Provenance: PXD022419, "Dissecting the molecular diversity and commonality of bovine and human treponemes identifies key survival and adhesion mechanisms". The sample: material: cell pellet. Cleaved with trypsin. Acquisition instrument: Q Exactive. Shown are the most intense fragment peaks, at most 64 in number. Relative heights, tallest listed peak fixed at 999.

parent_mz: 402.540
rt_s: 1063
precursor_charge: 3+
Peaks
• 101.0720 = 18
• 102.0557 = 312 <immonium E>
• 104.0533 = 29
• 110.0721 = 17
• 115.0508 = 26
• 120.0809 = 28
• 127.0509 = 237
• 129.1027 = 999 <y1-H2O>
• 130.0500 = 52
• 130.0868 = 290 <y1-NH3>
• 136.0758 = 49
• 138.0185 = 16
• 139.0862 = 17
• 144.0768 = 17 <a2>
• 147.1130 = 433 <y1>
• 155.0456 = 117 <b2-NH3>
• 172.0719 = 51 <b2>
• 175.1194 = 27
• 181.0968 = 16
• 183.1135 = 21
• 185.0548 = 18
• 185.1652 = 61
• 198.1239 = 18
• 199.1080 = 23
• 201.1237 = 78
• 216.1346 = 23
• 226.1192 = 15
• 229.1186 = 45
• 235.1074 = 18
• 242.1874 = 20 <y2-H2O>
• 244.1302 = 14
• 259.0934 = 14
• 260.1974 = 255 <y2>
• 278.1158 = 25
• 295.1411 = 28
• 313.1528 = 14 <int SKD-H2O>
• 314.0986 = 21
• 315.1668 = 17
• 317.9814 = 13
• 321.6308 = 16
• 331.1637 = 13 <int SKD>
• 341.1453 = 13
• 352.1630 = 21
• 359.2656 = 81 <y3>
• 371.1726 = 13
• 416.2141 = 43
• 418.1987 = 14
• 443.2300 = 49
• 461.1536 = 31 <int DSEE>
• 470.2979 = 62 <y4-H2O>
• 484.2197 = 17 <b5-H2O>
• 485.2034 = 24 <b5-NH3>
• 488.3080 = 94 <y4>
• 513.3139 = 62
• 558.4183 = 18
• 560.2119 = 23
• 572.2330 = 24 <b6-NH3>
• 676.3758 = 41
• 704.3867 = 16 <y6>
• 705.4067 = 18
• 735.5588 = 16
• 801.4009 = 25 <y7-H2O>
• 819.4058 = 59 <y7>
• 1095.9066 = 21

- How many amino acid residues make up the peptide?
  Its length is 11 residues.

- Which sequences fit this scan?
    GNSKDSEEVLK 0.99